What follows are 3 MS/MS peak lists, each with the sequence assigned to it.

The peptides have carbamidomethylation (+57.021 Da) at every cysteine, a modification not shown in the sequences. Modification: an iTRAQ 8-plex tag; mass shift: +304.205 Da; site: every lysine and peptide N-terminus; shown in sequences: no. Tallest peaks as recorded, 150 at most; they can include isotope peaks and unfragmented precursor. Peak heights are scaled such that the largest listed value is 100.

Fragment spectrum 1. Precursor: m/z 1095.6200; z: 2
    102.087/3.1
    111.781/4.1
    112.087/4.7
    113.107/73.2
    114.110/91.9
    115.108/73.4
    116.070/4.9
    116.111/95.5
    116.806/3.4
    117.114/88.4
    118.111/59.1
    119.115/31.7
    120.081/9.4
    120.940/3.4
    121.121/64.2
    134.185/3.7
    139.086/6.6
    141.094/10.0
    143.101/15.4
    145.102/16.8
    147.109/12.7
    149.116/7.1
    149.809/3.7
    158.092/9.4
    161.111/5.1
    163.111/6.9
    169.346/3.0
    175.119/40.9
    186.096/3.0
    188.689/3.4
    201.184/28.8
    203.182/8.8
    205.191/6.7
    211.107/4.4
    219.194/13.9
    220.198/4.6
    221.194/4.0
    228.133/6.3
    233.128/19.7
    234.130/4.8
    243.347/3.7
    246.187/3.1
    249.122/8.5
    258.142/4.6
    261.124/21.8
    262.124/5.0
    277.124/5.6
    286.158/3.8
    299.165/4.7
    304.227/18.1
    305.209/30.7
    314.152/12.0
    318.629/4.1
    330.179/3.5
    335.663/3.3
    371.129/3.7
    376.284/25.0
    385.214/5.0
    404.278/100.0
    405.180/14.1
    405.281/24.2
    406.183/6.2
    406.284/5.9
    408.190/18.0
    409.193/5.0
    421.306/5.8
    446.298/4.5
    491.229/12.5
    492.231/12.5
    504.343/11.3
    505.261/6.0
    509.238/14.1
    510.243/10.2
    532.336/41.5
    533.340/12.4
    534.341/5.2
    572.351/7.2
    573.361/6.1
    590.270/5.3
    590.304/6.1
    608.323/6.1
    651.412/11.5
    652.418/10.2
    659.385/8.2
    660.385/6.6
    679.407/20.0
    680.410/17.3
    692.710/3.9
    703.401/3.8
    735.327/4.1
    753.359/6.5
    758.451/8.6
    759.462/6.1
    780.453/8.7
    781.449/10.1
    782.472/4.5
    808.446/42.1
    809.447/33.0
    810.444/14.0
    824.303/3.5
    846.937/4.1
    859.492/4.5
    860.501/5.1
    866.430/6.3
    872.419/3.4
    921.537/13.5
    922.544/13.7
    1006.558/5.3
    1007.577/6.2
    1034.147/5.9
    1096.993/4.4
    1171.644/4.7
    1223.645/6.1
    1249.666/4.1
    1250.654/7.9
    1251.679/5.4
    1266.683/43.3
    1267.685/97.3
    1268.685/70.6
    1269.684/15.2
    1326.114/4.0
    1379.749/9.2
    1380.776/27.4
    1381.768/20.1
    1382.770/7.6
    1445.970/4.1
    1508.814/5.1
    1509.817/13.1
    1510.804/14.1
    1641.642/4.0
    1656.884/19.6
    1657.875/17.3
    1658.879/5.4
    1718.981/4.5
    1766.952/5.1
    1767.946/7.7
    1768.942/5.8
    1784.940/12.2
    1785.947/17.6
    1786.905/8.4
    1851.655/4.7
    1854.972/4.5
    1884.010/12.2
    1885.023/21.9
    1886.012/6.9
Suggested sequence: VQFEIPYFTVSGIQVR via the M+3 peak
How sure: 0.99
Other candidates: none in contention
Assignments:
| m/z | ion |
|---|---|
| 175.119 | y1 |
| 572.351 | y5 |
| 659.385 | y6 |
| 758.451 | y7 |
| 859.492 | y8 |
| 1006.558 | y9 |
| 1266.683 | y11 |
| 1379.749 | y12 |
| 1508.814 | y13 |
| 404.278 | b1 |
| 532.336 | b2 |
| 679.407 | b3 |
| 808.446 | b4 |
| 921.537 | b5 |
| 1785.947 | b13 |
| 158.092 | y1-NH3 |
| 385.214 | y3-NH3 |
| 1249.666 | y11-NH3 |
| 1510.804 | b10-H2O |
| 1767.946 | b13-H2O |
| 376.284 | a1 |
| 504.343 | a2 |
| 651.412 | a3 |
| 780.453 | a4 |
| 258.142 | internal SGI |
| 408.190 | internal PYF |
| 509.238 | internal PYFT |
| 112.087 | imm R-NH3 |
| 113.107 | reporter ion |
| 114.110 | reporter ion |
| 115.108 | reporter ion |
| 116.111 | reporter ion |
| 117.114 | reporter ion |
| 118.111 | reporter ion |
| 119.115 | reporter ion |
| 121.121 | reporter ion |
| 405.281 | b1 M+1 |
| 406.284 | b1 M+2 |
| 409.193 | internal PYF M+1 |
| 510.243 | internal PYFT M+1 |
| 533.340 | b2 M+1 |
| 534.341 | b2 M+2 |
| 652.418 | a3 M+1 |
| 660.385 | y6 M+1 |
| 680.410 | b3 M+1 |
| 809.447 | b4 M+1 |
| 810.444 | b4 M+2 |
| 860.501 | y8 M+1 |
| 922.544 | b5 M+1 |
| 1267.685 | y11 M+1 |
| 1268.685 | y11 M+2 |
| 1269.684 | y11 M+3 |
| 1509.817 | y13 M+1 |
| 1768.942 | b13-H2O M+1 |

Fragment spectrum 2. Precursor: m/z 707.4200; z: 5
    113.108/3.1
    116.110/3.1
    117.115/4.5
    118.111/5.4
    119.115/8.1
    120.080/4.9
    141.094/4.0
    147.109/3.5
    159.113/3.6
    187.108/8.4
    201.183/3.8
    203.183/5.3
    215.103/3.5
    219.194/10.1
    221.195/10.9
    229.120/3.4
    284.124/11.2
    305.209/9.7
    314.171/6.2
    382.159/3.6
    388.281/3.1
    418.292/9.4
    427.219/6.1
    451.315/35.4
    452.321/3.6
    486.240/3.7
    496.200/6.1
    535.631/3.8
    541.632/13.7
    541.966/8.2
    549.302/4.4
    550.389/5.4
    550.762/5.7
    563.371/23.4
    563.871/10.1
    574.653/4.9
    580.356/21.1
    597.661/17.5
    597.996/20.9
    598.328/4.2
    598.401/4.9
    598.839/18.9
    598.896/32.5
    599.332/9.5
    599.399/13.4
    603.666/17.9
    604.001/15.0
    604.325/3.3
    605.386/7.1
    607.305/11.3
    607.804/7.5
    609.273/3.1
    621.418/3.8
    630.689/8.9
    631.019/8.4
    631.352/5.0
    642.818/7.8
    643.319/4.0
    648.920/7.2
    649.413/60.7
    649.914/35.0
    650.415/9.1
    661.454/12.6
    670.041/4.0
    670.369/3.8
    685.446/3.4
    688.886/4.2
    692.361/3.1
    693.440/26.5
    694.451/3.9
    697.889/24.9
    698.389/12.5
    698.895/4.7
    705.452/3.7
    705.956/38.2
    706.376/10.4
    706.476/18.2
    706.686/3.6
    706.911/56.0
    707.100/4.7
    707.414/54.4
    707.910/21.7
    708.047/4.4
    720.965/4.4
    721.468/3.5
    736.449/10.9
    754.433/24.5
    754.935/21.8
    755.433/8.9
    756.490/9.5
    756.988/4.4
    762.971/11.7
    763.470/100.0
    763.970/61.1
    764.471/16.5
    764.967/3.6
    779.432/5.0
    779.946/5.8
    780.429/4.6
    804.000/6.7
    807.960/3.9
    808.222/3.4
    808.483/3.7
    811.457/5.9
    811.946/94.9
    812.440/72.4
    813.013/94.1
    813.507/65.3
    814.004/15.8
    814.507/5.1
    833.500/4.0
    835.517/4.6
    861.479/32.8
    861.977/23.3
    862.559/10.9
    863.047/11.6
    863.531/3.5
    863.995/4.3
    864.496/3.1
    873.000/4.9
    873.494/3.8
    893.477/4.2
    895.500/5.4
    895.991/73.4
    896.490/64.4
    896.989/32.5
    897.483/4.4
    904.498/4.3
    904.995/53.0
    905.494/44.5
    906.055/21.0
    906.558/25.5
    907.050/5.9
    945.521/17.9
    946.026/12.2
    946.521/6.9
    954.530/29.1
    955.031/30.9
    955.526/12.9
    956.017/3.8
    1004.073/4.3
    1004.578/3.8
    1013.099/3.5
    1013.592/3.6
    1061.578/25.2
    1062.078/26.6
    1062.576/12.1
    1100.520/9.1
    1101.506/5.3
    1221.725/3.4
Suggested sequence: ITGM[Oxidation]AFRVPTIDVSVVDLTAKLEK via the M+1 peak
How sure: 0.99
Other candidates: none in contention
Assignments:
| m/z | ion |
|---|---|
| 451.315 | y1 |
| 580.356 | y2 |
| 693.440 | y3 |
| 563.371 | y4++ |
| 598.896 | y5++ |
| 649.413 | y6++ |
| 763.470 | y8++ |
| 813.013 | y9++ |
| 906.055 | y11++ |
| 1013.099 | y13++ |
| 418.292 | b1 |
| 549.302 | b7++ |
| 598.839 | b8++ |
| 697.889 | b10++ |
| 754.433 | b11++ |
| 811.946 | b12++ |
| 861.479 | b13++ |
| 904.995 | b14++ |
| 954.530 | b15++ |
| 1004.073 | b16++ |
| 1061.578 | b17++ |
| 804.000 | y9-H2O++ |
| 688.886 | b10-H2O++ |
| 895.991 | b14-H2O++ |
| 945.521 | b15-H2O++ |
| 159.113 | internal VS-CO |
| 187.108 | internal VS |
| 215.103 | internal DV |
| 314.171 | internal VVD |
| 427.219 | internal PTID |
| 605.386 | internal TAK |
| 305.209 | whole tag |
| 113.108 | reporter ion |
| 116.110 | reporter ion |
| 117.115 | reporter ion |
| 118.111 | reporter ion |
| 119.115 | reporter ion |
| 452.321 | y1 M+1 |
| 563.871 | y4++ M+1 |
| 599.399 | y5++ M+1 |
| 649.914 | y6++ M+1 |
| 650.415 | y6++ M+2 |
| 698.389 | b10++ M+1 |
| 698.895 | b10++ M+2 |
| 754.935 | b11++ M+1 |
| 755.433 | b11++ M+2 |
| 763.970 | y8++ M+1 |
| 764.471 | y8++ M+2 |
| 764.967 | y8++ M+3 |
| 861.977 | b13++ M+1 |
| 896.490 | b14-H2O++ M+1 |
| 896.989 | b14-H2O++ M+2 |
| 897.483 | b14-H2O++ M+3 |
| 905.494 | b14++ M+1 |
| 906.558 | y11++ M+1 |
| 946.026 | b15-H2O++ M+1 |
| 946.521 | b15-H2O++ M+2 |
| 955.031 | b15++ M+1 |
| 955.526 | b15++ M+2 |
| 1004.578 | b16++ M+1 |
| 1013.592 | y13++ M+1 |
| 1062.078 | b17++ M+1 |
| 1062.576 | b17++ M+2 |

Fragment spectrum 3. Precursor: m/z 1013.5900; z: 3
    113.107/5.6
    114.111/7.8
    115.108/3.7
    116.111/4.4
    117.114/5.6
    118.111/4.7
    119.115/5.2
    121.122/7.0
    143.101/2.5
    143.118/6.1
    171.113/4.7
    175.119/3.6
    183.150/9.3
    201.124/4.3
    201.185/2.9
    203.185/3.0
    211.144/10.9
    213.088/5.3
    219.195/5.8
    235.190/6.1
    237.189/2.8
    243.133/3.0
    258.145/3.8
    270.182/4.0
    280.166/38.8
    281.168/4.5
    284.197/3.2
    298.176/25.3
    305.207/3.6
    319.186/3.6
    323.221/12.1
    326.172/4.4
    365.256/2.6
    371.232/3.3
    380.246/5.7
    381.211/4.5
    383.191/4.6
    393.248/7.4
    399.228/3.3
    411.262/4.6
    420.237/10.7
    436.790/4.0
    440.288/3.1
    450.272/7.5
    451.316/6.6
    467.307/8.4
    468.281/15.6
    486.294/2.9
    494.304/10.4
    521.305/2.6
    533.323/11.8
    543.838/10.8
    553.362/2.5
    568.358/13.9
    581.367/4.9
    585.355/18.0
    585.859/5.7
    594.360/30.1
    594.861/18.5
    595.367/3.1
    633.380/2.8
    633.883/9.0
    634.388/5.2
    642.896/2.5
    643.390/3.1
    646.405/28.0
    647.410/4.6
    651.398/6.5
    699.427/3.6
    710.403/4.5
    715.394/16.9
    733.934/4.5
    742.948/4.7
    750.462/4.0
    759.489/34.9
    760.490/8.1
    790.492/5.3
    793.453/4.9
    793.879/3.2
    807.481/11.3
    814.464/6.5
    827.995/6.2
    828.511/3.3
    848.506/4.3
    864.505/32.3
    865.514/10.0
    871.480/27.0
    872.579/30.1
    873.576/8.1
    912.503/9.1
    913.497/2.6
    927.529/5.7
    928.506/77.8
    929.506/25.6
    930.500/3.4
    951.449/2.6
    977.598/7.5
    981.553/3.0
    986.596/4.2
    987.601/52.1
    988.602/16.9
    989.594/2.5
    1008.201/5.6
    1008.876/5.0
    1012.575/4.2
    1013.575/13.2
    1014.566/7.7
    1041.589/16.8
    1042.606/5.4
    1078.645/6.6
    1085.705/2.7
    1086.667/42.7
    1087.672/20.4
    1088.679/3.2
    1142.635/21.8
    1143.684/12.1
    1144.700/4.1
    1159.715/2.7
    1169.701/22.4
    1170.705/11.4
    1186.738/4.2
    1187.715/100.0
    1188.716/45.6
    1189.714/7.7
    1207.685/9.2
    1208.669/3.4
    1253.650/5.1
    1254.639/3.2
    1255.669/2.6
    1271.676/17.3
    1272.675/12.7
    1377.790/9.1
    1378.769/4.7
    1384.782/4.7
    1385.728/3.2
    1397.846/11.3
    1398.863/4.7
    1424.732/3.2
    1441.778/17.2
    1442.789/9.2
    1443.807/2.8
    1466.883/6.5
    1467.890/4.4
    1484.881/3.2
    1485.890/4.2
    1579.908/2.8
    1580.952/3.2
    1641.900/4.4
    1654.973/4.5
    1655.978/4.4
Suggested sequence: DILLLDVTPLSLGIETLGGVM[Dioxidation]TK
How sure: 0.90
Other candidates: none in contention
Assignments:
| m/z | ion |
|---|---|
| 451.316 | y1 |
| 715.394 | y3 |
| 814.464 | y4 |
| 871.480 | y5 |
| 928.506 | y6 |
| 1041.589 | y7 |
| 1142.635 | y8 |
| 1271.676 | y9 |
| 1441.778 | y11 |
| 1641.900 | y13 |
| 420.237 | b1 |
| 533.323 | b2 |
| 646.405 | b3 |
| 759.489 | b4 |
| 872.579 | b5 |
| 987.601 | b6 |
| 1086.667 | b7 |
| 1187.715 | b8 |
| 1397.846 | b10 |
| 1484.881 | b11 |
| 1654.973 | b13 |
| 1169.701 | b8-H2O |
| 1466.883 | b11-H2O |
| 1159.715 | a8 |
| 143.118 | internal LG-CO |
| 171.113 | internal LG |
| 183.150 | internal PL-CO |
| 201.124 | internal VT |
| 211.144 | internal PL |
| 243.133 | internal IE |
| 258.145 | internal SLG |
| 280.166 | internal VTP-H2O |
| 284.197 | internal LGI |
| 298.176 | internal VTP |
| 411.262 | internal VTPL |
| 468.281 | internal PLSLG |
| 581.367 | internal PLSLGI |
| 113.107 | reporter ion |
| 114.111 | reporter ion |
| 115.108 | reporter ion |
| 116.111 | reporter ion |
| 117.114 | reporter ion |
| 118.111 | reporter ion |
| 119.115 | reporter ion |
| 121.122 | reporter ion |
| 281.168 | internal VTP-H2O M+1 |
| 647.410 | b3 M+1 |
| 760.490 | b4 M+1 |
| 873.576 | b5 M+1 |
| 929.506 | y6 M+1 |
| 988.602 | b6 M+1 |
| 1087.672 | b7 M+1 |
| 1088.679 | b7 M+2 |
| 1170.705 | b8-H2O M+1 |
| 1188.716 | b8 M+1 |
| 1189.714 | b8 M+2 |
| 1272.675 | y9 M+1 |
| 1442.789 | y11 M+1 |
| 1467.890 | b11-H2O M+1 |
| 1485.890 | b11 M+1 |
| 1655.978 | b13 M+1 |

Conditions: Sample: Phaeodactylum tricornutum. The proteins underwent trypsin digestion. Acquisition was done on LTQ Orbitrap Velos.